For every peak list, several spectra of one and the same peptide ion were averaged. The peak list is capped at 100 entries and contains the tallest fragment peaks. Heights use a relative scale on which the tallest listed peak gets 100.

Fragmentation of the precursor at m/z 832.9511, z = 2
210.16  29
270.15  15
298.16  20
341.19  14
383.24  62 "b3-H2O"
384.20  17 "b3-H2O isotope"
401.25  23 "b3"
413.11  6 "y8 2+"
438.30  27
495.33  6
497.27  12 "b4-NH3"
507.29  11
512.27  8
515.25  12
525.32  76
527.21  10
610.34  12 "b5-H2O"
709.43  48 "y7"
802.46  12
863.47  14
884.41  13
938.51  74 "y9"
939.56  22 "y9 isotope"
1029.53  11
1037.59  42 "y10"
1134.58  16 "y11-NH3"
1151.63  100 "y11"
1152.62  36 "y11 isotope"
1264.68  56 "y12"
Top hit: LTWLNVNDAL(+6)SIDGK
Estimated probability: 0.90
Modified residues: a heavy SILAC label on L10 | Elemental formula: C68[13C]6H119N19O24 | Theoretical neutral mass: 1663.8877 Da | Share of listed intensity explained: 66% | Backbone bonds with an ion: 6 of 14 | Species: Escherichia coli

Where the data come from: Source organism: Escherichia coli. Precursors were fragmented using HCD. Fragment masses are of low resolution, good to about 0.5 m/z.